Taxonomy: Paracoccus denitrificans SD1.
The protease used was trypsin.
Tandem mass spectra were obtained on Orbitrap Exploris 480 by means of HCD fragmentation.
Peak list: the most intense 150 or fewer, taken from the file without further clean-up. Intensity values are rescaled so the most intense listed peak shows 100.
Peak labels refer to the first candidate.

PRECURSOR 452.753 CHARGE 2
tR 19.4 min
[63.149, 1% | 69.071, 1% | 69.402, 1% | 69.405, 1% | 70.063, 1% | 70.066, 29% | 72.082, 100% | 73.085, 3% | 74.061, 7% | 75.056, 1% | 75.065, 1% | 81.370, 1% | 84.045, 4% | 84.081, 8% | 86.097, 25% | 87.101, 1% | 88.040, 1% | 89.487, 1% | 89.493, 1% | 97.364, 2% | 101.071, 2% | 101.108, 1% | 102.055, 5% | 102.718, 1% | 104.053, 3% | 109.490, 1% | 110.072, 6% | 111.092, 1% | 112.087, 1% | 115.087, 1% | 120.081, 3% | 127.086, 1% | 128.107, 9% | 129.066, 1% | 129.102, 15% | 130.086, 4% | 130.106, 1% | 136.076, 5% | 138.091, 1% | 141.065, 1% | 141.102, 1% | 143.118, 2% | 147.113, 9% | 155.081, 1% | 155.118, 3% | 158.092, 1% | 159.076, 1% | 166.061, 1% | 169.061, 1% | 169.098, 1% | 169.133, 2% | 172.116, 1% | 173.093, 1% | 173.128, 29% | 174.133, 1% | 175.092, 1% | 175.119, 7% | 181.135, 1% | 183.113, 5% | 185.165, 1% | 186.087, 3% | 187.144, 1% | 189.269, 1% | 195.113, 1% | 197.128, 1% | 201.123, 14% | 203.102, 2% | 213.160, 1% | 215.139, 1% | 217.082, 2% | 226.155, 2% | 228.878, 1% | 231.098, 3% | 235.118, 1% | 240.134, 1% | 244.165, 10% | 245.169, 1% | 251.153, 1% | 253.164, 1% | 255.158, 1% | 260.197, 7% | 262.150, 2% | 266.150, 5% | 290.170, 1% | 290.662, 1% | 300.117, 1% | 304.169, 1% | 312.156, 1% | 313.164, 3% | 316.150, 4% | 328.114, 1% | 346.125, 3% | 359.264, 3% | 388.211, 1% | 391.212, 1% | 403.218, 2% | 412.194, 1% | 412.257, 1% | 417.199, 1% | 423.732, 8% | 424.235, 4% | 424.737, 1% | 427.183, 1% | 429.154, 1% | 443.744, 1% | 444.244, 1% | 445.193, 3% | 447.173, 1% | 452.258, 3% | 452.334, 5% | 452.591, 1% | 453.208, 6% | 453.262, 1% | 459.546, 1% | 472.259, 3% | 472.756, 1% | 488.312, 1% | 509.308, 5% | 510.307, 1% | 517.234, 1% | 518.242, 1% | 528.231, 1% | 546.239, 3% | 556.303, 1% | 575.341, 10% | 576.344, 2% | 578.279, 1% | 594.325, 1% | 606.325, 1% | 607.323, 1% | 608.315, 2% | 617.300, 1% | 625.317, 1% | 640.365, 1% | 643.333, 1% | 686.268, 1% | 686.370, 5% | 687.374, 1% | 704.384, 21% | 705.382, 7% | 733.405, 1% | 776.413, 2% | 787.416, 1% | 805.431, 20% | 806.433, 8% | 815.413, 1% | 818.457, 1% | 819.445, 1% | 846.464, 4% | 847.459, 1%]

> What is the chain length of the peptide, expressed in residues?
The peptide is 8 residues long.

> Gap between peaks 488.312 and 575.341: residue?
A gap of 87.029 fits serine (S), residue mass 87.032.

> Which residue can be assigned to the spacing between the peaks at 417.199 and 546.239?
Here the gap is 129.040, a match for glutamate (E) with its residue mass of 129.043.

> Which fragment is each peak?
y1 +K 147.113 | y2 +I 260.197 | y3 +V 359.264 | y4 +E 488.312 | y5 +S 575.341 | y6 +E 704.384 | y7 +T 805.431 | y7^2+ 403.218 | b2 +VT 201.123 | b4 +ES 417.199 | b5 +E 546.239 | y1-H2O 129.102 | y1-NH3 130.086 | y6-H2O 686.370 | y7-H2O 787.416 | b2-H2O 183.113 | b3-H2O 312.156 | b5-H2O 528.231 | a2 173.128 | a5 518.242 | prec-H2O^2+ 443.744 | prec-NH3^2+ 444.244 | int. VI-CO 185.165 | int. TE-CO 203.102 | int. VI 213.160 | int. ES 217.082 | int. TE 231.098 | int. SEV 316.150 | int. ESE-H2O 328.114 | int. ESE 346.125 | int. ESEV 445.193 | int. TESE 447.173 | imm(V) 72.082 | imm(T) 74.061 | imm(E-H2O) 84.045 | imm(K-NH3) 84.081 | imm(L/I) 86.097 | imm(K) 101.108 | imm(E) 102.055 | imm(V) M+1 73.085 | imm(T) M+1 75.065 | imm(L/I) M+1 87.101 | y1-H2O M+1 130.106 | a2 M+1 174.133 | y5 M+1 576.344 | y6-H2O M+1 687.374 | y6 M+1 705.382 | y7 M+1 806.433

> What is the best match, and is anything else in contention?
VTESEVIK (secure, 99%)

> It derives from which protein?
prephenate dehydrogenase (Pden_1408, A1B1W5), residues 209 to 216.

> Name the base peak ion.
It is imm(V) at m/z 72.082: the immonium ion of valine.

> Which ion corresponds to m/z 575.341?
Peak at m/z 575.341, assigned y5: the last 5 residues (SEVIK), charge 1+.